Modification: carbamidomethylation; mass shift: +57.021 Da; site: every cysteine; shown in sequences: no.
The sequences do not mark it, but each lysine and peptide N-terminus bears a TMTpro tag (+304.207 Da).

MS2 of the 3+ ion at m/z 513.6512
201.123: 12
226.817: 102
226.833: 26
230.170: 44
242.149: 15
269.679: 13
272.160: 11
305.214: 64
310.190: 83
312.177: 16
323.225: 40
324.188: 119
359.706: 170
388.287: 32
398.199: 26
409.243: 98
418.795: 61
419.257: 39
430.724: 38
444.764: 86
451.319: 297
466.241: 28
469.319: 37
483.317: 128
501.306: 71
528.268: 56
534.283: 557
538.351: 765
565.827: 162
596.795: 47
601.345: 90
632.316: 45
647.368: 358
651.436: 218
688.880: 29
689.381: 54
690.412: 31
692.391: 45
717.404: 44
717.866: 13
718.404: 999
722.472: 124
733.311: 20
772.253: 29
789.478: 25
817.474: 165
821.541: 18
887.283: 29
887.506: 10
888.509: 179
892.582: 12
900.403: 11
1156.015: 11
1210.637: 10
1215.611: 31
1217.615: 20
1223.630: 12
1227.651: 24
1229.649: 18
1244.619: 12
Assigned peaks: 451.32 [y1], 538.35 [y2], 269.68 [y2²⁺], 651.44 [y3], 722.47 [y4], 821.54 [y5], 892.58 [y6], 419.26 [b1], 534.28 [b2], 647.37 [b3], 718.40 [b4], 817.47 [b5], 888.51 [b6], 690.41 [a4], 789.48 [a5], 201.12 [int IS], 242.15 [int AVA], 272.16 [int AIS], 305.21 [whole tag]
Candidates, best first: {"NDIAVAISK": "firm"}
Modified residues: only the fixed ones | Chemical formula: C56[13C]14H121N13[15N]4O20 | Monoisotopic mass: 1537.9325 Da | Error: -0.5 ppm | Protein: Oxidoreductase (Bd2890, Q6MJ93) | Neutral mass: 1537.932 Da | Residues whose order the peaks leave open: none

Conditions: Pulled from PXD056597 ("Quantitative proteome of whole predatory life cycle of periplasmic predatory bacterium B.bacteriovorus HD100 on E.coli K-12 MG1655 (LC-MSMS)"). The sample was sourced from Bdellovibrio bacteriovorus HD100. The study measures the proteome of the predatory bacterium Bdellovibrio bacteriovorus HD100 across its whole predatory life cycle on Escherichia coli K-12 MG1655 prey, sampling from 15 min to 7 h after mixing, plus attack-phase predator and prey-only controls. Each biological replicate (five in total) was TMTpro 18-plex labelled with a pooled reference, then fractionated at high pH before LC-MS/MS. Cleavage enzyme: trypsin. Note that the instrument was Orbitrap Fusion Lumos.